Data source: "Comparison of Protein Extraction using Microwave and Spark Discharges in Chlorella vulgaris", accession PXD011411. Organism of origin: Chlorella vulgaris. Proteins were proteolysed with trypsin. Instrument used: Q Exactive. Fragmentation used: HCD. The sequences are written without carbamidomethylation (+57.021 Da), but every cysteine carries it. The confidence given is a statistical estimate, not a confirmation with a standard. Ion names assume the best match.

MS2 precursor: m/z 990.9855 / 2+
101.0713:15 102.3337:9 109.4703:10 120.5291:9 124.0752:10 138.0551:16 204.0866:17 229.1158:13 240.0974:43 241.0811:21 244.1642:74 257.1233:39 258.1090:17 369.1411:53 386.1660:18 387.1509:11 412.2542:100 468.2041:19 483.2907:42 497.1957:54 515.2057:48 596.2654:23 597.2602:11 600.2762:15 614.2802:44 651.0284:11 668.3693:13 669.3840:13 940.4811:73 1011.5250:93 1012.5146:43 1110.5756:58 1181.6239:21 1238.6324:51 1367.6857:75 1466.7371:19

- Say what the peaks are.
  * 101.07 = imm. Q
* 229.12 = internal VE
* 240.10 = internal EQ-H2O
* 241.08 = b_2-H2O
* 244.16 = y_2
* 257.12 = internal QQ
* 258.11 = internal EQ
* 369.14 = b_3-H2O
* 386.17 = internal EQQ
* 387.15 = b_3
* 412.25 = y_4
* 483.29 = y_5
* 497.20 = b_4-H2O
* 515.21 = b_4
* 596.27 = b_5-H2O
* 614.28 = b_5
* 668.37 = y_7
* 940.48 = y_11
* 1011.53 = y_12
* 1110.58 = y_13
* 1181.62 = y_14
* 1238.63 = y_15
* 1367.69 = y_16
* 1466.74 = y_17

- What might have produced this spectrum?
  #1 EEQQVEGAVASGGAGQAPAPK (very strong, 98%)

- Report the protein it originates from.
  Uncharacterized protein (D9Q98_009013, A0A9D4YTR0), residues 141 to 161.

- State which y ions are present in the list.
  y2, y4, y5, y7, y11, y12, y13, y14, y15, y16 and y17.